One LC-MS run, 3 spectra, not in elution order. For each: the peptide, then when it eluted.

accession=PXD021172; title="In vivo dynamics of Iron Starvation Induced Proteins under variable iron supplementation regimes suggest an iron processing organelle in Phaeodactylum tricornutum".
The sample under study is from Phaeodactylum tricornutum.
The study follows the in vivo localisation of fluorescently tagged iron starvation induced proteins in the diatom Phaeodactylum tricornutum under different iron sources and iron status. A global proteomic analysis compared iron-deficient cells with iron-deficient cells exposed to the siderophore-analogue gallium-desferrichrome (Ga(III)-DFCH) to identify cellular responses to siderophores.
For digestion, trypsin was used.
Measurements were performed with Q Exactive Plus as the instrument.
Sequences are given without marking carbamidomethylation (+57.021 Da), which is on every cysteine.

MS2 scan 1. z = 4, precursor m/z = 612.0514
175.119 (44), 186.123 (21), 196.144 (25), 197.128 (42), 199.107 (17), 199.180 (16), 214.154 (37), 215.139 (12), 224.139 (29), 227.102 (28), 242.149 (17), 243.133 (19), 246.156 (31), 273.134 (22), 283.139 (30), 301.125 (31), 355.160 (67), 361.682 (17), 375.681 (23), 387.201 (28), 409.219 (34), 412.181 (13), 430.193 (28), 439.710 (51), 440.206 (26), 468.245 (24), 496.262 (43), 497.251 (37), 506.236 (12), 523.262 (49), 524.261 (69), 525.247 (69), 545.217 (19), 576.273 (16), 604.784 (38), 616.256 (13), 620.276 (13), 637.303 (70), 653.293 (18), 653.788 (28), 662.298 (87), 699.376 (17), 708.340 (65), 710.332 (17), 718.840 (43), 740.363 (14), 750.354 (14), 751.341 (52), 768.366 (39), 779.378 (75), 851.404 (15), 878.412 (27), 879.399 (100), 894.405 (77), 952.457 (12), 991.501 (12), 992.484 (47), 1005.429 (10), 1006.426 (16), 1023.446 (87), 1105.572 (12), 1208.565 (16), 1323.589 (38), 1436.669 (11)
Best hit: QLYHPEQIIN[Deamidated]GKEDAANNYAR 0.99
Peak assignments:
879.399  b(7)-NH3
1023.446  y(9)
662.298  y(12)²⁺
894.405  y(8)
779.378  y(7)
637.303  y(5)
524.261  b(4)-H2O
525.247  b(4)-NH3
355.160  PEQ internal
708.340  y(6)
751.341  b(6)-NH3
439.710  b(7)-H2O²⁺
523.262  y(4)
992.484  b(8)-NH3
175.119  y(1)
718.840  y(13)²⁺
768.366  b(6)
1323.589  y(12)
604.784  y(11)²⁺
214.154  a(2)
409.219  y(3)
246.156  y(2)
224.139  b(2)-H2O
387.201  b(3)-H2O
227.102  PE internal
653.788  y(12)-NH3²⁺
430.193  N[Deamidated]GKE internal
878.412  b(7)-H2O
440.206  b(7)-NH3²⁺
468.245  PEQI internal
375.681  b(6)-H2O²⁺
186.123  GK internal
653.293  y(12)-H2O²⁺
199.107  PE-CO internal
242.149  b(2)
710.332  y(13)-NH3²⁺
1006.426  y(9)-NH3
1208.565  y(11)
576.273  y(10)²⁺
750.354  b(6)-H2O
620.276  y(5)-NH3
1105.572  b(9)-NH3
991.501  b(8)-H2O
506.236  y(4)-NH3
952.457  y(17)²⁺
1436.669  y(13)
1005.429  y(9)-H2O
RT (min): 33.6

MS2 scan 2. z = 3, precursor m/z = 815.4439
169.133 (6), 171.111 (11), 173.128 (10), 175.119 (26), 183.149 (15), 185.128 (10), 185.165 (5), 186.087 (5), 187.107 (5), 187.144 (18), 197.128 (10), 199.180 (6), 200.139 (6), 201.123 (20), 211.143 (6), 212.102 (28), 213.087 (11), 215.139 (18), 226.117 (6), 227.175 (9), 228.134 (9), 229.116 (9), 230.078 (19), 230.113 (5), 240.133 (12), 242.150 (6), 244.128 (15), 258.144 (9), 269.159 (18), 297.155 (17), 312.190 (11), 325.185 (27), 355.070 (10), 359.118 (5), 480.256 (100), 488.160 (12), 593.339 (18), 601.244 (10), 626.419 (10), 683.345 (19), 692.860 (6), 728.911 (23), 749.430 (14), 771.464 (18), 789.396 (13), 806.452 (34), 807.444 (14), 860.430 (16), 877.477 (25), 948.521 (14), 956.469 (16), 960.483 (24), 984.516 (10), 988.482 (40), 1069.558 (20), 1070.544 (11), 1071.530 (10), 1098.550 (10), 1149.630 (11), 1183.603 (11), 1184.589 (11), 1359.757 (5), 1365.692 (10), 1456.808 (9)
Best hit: NDEELNKLLGGVTIAAGGVLPNIH 0.99
Peak assignments:
480.256  y(4)
806.452  y(8)
325.185  LPN internal
877.477  y(9)
1069.558  b(9)
230.078  b(2)
683.345  b(13)-H2O²⁺
269.159  y(2)
593.339  y(5)
956.469  b(8)
948.521  y(10)
749.430  y(7)
488.160  b(4)
240.133  GVT-H2O internal
1183.603  b(11)
1365.692  b(13)-H2O
601.244  b(5)
228.134  LGG internal
258.144  GVT internal
186.087  AGG internal
359.118  b(3)
RT (min): 77.1

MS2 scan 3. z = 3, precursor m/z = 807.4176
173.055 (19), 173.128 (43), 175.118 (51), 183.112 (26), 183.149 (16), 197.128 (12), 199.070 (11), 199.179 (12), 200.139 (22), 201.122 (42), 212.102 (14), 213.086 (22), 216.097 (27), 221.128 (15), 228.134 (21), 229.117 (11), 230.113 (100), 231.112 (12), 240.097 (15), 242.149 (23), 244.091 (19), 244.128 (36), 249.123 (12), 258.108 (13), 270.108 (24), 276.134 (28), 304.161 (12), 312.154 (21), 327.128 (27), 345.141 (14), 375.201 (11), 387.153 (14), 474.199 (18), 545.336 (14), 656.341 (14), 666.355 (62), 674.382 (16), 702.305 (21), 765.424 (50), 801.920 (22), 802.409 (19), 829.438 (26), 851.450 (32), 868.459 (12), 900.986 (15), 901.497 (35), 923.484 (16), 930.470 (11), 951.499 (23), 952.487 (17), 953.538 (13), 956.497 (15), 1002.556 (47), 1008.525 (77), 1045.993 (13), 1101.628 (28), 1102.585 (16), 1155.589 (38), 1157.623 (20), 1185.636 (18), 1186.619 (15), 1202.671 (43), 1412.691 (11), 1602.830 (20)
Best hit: N[Deamidated]GATFQVVGDDLTVTNIEKIER 0.98
Peak assignments:
230.113  GAT internal
175.118  y(1)
1002.556  y(8)
1202.671  y(10)
901.497  y(7)
851.450  y(15)²⁺
1101.628  y(9)
327.128  b(4)-H2O
216.097  a(3)
801.920  y(14)²⁺
702.305  b(7)-NH3
1602.830  y(14)
244.091  b(3)
173.055  b(2)
474.199  b(5)-H2O
1185.636  y(10)-NH3
674.382  y(5)
900.986  y(16)²⁺
956.497  y(17)-NH3²⁺
345.141  b(4)
545.336  y(4)
387.153  VGDD internal
212.102  GAT-H2O internal
304.161  y(2)
375.201  FQV internal
RT (min): 67.0